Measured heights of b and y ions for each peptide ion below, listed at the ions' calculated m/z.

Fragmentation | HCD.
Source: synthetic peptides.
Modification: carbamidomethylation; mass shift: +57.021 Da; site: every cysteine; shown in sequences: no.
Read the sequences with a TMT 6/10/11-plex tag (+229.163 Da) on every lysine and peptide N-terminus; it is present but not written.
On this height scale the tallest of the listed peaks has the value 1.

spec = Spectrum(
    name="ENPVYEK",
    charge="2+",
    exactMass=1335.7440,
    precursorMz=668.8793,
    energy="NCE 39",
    mass=np.array([359.213, 376.276, 432.755, 473.256, 505.318, 570.308, 668.382, 669.377, 767.450, 832.440, 864.503, 961.483, 978.546]),
    height=np.array([0.25, 0.16, 0.01, 0.29, 0.11, 0.07, 0.34, 1.00, 0.04, 0.06, 0.22, 0.07, 0.08]),
    assignment=["b1", "y1", "y5^2+", "b2", "y2", "b3", "y3", "b4", "y4", "b5", "y5", "b6", "y6"]
)

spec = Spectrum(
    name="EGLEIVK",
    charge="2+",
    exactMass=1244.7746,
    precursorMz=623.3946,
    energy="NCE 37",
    mass=np.array([359.213, 376.276, 416.234, 475.344, 529.318, 588.428, 658.361, 717.471, 771.445, 830.555, 870.513, 887.576]),
    height=np.array([0.57, 0.89, 0.30, 0.63, 0.37, 0.50, 1.00, 0.37, 0.63, 0.10, 0.43, 0.50]),
    assignment=["b1", "y1", "b2", "y2", "b3", "y3", "b4", "y4", "b5", "y5", "b6", "y6"]
)

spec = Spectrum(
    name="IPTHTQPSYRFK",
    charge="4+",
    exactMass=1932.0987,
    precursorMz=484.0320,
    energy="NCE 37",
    mass=np.array([262.176, 339.710, 342.869, 343.254, 376.276, 390.234, 421.758, 440.307, 454.264, 464.924, 465.274, 470.928, 498.607, 513.800, 519.951, 523.344, 530.958, 541.355, 546.306, 577.830, 627.838, 628.353, 678.414, 696.883, 747.407, 779.461, 795.933, 1026.593]),
    height=np.array([0.02, 0.19, 0.01, 0.61, 0.19, 0.17, 0.03, 0.06, 0.09, 0.05, 0.13, 0.01, 0.01, 1.00, 0.04, 0.38, 0.03, 0.65, 0.01, 0.23, 0.02, 0.65, 0.04, 0.07, 0.03, 0.01, 0.02, 0.06]),
    assignment=["y2^2+", "b4^2+", "y6^3+", "b1", "y1", "b5^2+", "y4^2+", "b2", "b6^2+", "y9^3+", "y5^2+", "b10^3+", "y10^3+", "y6^2+", "b11^3+", "y2", "y11^3+", "b3", "b8^2+", "y7^2+", "b9^2+", "y8^2+", "b4", "y9^2+", "y10^2+", "b5", "y11^2+", "y6"]
)

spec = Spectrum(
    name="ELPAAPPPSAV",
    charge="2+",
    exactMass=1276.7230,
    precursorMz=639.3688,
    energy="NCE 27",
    mass=np.array([359.213, 373.208, 470.261, 472.297, 567.314, 638.351, 640.387, 711.424, 808.477]),
    height=np.array([0.01, 0.04, 0.16, 0.07, 0.72, 0.02, 0.11, 1.00, 0.07]),
    assignment=["b1", "y4", "y5", "b2", "y6", "y7", "b4", "b5", "b6"]
)

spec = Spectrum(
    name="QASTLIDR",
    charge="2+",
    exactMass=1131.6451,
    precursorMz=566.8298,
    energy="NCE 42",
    mass=np.array([175.119, 290.146, 358.229, 403.230, 429.266, 516.298, 617.346, 704.394, 730.430, 775.431, 843.514, 958.541]),
    height=np.array([1.00, 0.06, 0.37, 0.03, 0.11, 0.12, 0.26, 0.05, 0.15, 0.08, 0.03, 0.07]),
    assignment=["y1", "y2", "b1", "y3", "b2", "b3", "b4", "y6", "b5", "y7", "b6", "b7"]
)

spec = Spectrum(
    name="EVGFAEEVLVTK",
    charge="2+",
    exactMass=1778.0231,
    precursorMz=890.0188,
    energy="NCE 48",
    mass=np.array([359.213, 376.276, 458.281, 477.323, 515.303, 576.392, 661.382, 662.371, 689.476, 733.408, 862.451, 991.493, 1090.562]),
    height=np.array([1.00, 0.14, 0.29, 0.10, 0.48, 0.03, 0.02, 0.34, 0.01, 0.21, 0.21, 0.12, 0.01]),
    assignment=["b1", "y1", "b2", "y2", "b3", "y3", "y10^2+", "b4", "y4", "b5", "b6", "b7", "b8"]
)

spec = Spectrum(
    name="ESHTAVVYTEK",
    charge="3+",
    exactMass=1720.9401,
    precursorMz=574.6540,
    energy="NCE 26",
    mass=np.array([292.156, 303.687, 342.679, 359.213, 376.276, 378.198, 427.732, 446.245, 477.266, 505.318, 558.798, 583.304]),
    height=np.array([0.13, 0.01, 0.41, 0.02, 0.19, 1.00, 0.88, 0.03, 0.15, 0.24, 0.02, 0.08]),
    assignment=["b3^2+", "y3^2+", "b4^2+", "b1", "y1", "b5^2+", "b6^2+", "b2", "b7^2+", "y2", "b8^2+", "b3"]
)

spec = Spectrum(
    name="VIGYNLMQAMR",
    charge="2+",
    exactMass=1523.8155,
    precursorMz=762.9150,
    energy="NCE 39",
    mass=np.array([175.119, 306.159, 329.239, 377.197, 442.323, 499.344, 505.255, 636.296, 662.407, 749.380, 776.450, 863.423, 889.534, 1020.575, 1026.486, 1083.507, 1148.634, 1196.591, 1219.671]),
    height=np.array([0.53, 0.08, 1.00, 0.07, 0.33, 0.21, 0.08, 0.06, 0.19, 0.08, 0.60, 0.11, 0.39, 0.22, 0.07, 0.51, 0.07, 0.66, 0.07]),
    assignment=["y1", "y2", "b1", "y3", "b2", "b3", "y4", "y5", "b4", "y6", "b5", "y7", "b6", "b7", "y8", "y9", "b8", "y10", "b9"]
)

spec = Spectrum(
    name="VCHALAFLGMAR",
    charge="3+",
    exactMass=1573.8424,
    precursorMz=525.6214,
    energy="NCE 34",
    mass=np.array([175.119, 246.156, 313.668, 329.239, 349.186, 377.197, 405.728, 434.218, 441.247, 489.269, 514.781, 547.302, 599.834, 626.328, 694.370, 697.365, 765.408, 810.449, 878.492, 881.486, 949.529]),
    height=np.array([0.13, 0.01, 1.00, 0.04, 0.94, 0.03, 0.34, 0.29, 0.36, 0.20, 0.05, 0.23, 0.02, 0.18, 0.32, 0.09, 0.50, 0.02, 0.27, 0.02, 0.09]),
    assignment=["y1", "y2", "b3^2+", "b1", "b4^2+", "y3", "b5^2+", "y4", "b6^2+", "b2", "b7^2+", "y5", "b9^2+", "b3", "y6", "b4", "y7", "b5", "y8", "b6", "y9"]
)

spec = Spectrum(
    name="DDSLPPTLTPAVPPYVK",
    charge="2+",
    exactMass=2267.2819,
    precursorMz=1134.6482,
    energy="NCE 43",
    mass=np.array([345.197, 376.276, 460.224, 475.344, 547.256, 638.407, 660.340, 735.460, 757.393, 832.513, 931.581, 955.493, 1068.578, 1099.671, 1169.625]),
    height=np.array([0.29, 0.48, 0.91, 0.25, 0.88, 0.19, 0.64, 0.41, 0.10, 1.00, 0.04, 0.05, 0.02, 0.05, 0.02]),
    assignment=["b1", "y1", "b2", "y2", "b3", "y3", "b4", "y4", "b5", "y5", "y6", "b7", "b8", "y8", "b9"]
)

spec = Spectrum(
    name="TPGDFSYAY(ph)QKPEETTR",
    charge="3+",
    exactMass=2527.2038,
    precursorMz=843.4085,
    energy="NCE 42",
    mass=np.array([175.119, 276.167, 331.218, 377.214, 485.292, 506.257, 545.309, 600.319, 609.338, 635.299, 730.853, 732.352, 747.387, 766.371, 834.419, 847.903, 891.419, 964.953, 997.483, 1022.467, 1068.520, 1089.610, 1099.504, 1217.669, 1439.608, 1460.698]),
    height=np.array([0.49, 0.15, 1.00, 0.30, 0.05, 0.27, 0.07, 0.61, 0.04, 0.03, 0.02, 0.54, 0.15, 0.04, 0.17, 0.02, 0.02, 0.02, 0.06, 0.01, 0.07, 0.07, 0.03, 0.03, 0.03, 0.02]),
    assignment=["y1", "y2", "b1", "y3", "b3", "y4", "y7^2+", "b4", "y8^2+", "y5", "y9^2+", "y6", "b5", "y10^2+", "b6", "y11^2+", "y12^2+", "y13^2+", "b7", "y14^2+", "b8", "y7", "y16^2+", "y8", "b10", "y9"]
)

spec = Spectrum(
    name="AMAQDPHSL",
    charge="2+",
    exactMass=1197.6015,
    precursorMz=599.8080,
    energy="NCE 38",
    mass=np.array([110.071, 219.134, 301.207, 356.193, 432.248, 453.246, 490.745, 503.285, 534.261, 631.344, 746.370, 843.423]),
    height=np.array([0.24, 0.02, 0.10, 0.15, 0.12, 0.13, 0.06, 0.15, 0.08, 0.11, 1.00, 0.06]),
    assignment=["imm. H", "y2", "b1", "y3", "b2", "y4", "b7^2+", "b3", "b8^2+", "b4", "b5", "b6"]
)

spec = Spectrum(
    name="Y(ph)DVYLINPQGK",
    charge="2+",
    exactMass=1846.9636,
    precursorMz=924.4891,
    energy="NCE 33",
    mass=np.array([376.276, 433.297, 473.200, 561.356, 588.227, 658.409, 687.295, 772.451, 850.359, 885.536, 963.443, 998.620, 1076.527, 1161.683, 1190.570, 1260.751, 1375.778, 1415.681, 1472.702]),
    height=np.array([0.17, 0.35, 0.12, 0.06, 0.57, 1.00, 0.30, 0.64, 0.36, 0.24, 0.39, 0.15, 0.27, 0.12, 0.29, 0.08, 0.03, 0.02, 0.01]),
    assignment=["y1", "y2", "b1", "y3", "b2", "y4", "b3", "y5", "b4", "y6", "b5", "y7", "b6", "y8", "b7", "y9", "y10", "b9", "b10"]
)

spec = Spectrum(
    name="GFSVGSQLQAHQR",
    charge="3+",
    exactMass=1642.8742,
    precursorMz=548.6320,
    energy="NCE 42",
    mass=np.array([175.119, 220.622, 287.192, 303.178, 434.260, 440.236, 511.274, 521.292, 620.361, 639.332, 677.382, 735.389, 752.416, 764.414, 880.475, 892.473, 1024.528]),
    height=np.array([0.42, 0.10, 0.09, 0.25, 0.31, 0.25, 0.49, 1.00, 0.39, 0.46, 0.50, 0.05, 0.28, 0.23, 0.05, 0.16, 0.06]),
    assignment=["y1", "y3^2+", "b1", "y2", "b2", "y3", "y4", "b3", "b4", "y5", "b5", "b12^2+", "y6", "b6", "y7", "b7", "y9"]
)